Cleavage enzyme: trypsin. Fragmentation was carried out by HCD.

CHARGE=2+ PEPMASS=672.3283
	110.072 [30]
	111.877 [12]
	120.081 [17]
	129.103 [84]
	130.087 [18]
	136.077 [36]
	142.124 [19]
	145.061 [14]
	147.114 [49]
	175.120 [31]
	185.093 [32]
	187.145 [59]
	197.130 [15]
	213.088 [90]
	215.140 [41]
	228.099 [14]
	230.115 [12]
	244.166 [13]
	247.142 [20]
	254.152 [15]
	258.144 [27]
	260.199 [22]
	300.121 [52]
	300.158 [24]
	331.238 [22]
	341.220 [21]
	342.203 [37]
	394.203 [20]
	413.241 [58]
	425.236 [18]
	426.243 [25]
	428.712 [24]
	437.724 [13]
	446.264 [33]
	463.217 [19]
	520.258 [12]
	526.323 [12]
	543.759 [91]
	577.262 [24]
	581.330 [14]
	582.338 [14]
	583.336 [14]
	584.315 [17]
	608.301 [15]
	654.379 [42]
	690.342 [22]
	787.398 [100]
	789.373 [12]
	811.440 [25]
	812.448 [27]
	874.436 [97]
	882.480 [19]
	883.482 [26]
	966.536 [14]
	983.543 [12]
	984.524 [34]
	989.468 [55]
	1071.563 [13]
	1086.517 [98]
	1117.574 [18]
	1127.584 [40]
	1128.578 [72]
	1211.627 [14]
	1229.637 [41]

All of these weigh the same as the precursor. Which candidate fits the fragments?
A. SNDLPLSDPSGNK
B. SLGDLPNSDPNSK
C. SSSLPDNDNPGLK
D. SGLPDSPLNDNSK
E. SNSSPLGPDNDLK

Selected: D, SGLPDSPLNDNSK.

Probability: 99%
Fragment matches:
ion	m/z
y1-H2O	129.103
y1-NH3	130.087
b2	145.061
y1	147.114
b3	258.144
internal PDS	300.121
y7²⁺	394.203
y8-H2O²⁺	428.712
y8²⁺	437.724
y4	463.217
y10²⁺	543.759
y5	577.262
y6	690.342
y7	787.398
y8	874.436
y9	989.468
y10	1086.517